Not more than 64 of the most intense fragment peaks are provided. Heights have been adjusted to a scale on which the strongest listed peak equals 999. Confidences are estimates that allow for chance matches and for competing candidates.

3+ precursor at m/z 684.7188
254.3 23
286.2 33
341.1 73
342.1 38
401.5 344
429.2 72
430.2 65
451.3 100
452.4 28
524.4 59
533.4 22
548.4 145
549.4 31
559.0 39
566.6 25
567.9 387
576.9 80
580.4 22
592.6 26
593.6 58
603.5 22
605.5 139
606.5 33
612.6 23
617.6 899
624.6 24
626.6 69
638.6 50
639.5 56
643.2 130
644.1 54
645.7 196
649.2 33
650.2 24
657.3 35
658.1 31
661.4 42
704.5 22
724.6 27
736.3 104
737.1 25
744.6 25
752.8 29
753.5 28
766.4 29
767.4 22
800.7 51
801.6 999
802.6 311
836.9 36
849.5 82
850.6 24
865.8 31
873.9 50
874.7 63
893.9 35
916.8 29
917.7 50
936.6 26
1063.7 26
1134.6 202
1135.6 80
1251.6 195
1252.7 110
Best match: (+304.21)-SAADSISESVPVGPK(+304.21)
Reliability: confident, 99%
Mods: an iTRAQ 8-plex tag on the N-terminus and an iTRAQ 8-plex tag on K15
Mass error: -0.7 ppm
Share of listed intensity explained: 66%
Source protein: Ubiquitin carboxyl-terminal hydrolase (Usp5, A6ILL7)
Location: 779-793
Identified fragments: 451.3 (y1 +K(+304.21)), 548.4 (y2 +P), 605.5 (y3 +G), 704.5 (y4 +V), 401.5 (y5++ +P), 559.0 (y8++ +ESV), 736.3 (b5), 849.5 (b6 +I), 936.6 (b7 +S), 533.4 (b8++ +E), 576.9 (b9++ +S), 1251.6 (b10 +V), 1134.6 (b9-H2O), 567.9 (b9-H2O++), 617.6 (b10-H2O++), 801.6 (y5 or b14++), 452.4 (y1 13C), 549.4 (y2 13C), 606.5 (y3 13C), 737.1 (b5 13C), 850.6 (b6 13C), 1135.6 (b9-H2O 13C), 1252.7 (b10 13C)

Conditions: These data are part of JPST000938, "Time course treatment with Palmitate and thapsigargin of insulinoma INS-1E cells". The sample under study is from Rattus rattus. Sample details: material: INS-1E insulinoma cells; strain: INS-1E. The protein sample was treated with trypsin for digestion. Spectra from LTQ Orbitrap Velos, fragmentation method CID. The fragment scans are low resolution (about ±0.5 m/z).